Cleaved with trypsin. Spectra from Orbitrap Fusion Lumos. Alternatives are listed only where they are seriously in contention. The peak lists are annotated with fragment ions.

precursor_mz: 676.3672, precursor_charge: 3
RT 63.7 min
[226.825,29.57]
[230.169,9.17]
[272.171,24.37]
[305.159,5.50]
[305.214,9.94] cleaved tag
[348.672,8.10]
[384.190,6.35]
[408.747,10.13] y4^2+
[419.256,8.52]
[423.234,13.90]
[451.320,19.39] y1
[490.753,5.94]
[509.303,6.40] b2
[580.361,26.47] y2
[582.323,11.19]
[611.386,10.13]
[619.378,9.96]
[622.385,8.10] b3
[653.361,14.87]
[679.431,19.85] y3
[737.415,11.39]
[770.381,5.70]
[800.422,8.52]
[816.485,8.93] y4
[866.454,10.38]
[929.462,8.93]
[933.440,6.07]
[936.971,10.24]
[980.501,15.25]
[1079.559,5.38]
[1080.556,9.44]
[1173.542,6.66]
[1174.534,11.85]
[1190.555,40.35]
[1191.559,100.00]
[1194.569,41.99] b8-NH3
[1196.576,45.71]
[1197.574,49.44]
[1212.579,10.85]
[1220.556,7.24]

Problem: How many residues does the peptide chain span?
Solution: 12 residues.

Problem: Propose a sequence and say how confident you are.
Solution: (+304.21)-FGINENMTHVEK(+304.21) [very strong]
Likely interfering peptide: (+304.21)-NYAFETFR, 2+, precursor 676.35. Ions: y3 423.23, b2 582.32, b3 653.36, y6 770.38, b4 800.42, b5 929.46, y7 933.44